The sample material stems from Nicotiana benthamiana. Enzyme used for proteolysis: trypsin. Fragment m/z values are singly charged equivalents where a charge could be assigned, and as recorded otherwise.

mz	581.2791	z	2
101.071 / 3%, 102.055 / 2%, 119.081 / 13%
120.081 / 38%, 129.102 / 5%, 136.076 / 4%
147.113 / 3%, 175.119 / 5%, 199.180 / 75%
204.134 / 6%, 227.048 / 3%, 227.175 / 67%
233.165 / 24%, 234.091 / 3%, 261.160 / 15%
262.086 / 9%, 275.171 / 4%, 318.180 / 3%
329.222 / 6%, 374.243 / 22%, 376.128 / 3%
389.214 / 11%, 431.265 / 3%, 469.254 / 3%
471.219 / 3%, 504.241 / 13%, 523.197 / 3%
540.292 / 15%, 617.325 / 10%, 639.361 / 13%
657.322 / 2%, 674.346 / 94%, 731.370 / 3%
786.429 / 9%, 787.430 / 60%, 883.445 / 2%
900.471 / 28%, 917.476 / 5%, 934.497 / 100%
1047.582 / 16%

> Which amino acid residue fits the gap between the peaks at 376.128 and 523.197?
With a residue mass of 147.068, phenylalanine (F) matches the gap of 147.069.

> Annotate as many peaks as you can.
175.119 → y1 +R
469.254 → y3 +FF
540.292 → y4 +A
639.361 → y5 +V
786.429 → y6 +F
900.471 → y7 +N
262.086 → b2 +TC[+57.0215]
376.128 → b3 +N
523.197 → b4 +F
883.445 → y7-NH3
234.091 → a2
120.081 → imm(F)

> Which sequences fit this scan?
TC[+57.0215]NFVAFFR
Confidence: very high
Not ruled out: none

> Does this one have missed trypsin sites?
Count: 0.

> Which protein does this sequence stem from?
Uncharacterized protein LOC104221259 (LOC104221259, A0A1U7W8K7, Nicotiana sylvestris), residues 660 to 668 (shared; other genes: 2).

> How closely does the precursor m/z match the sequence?
theoretical_mz=581.2791; error=0.0 ppm.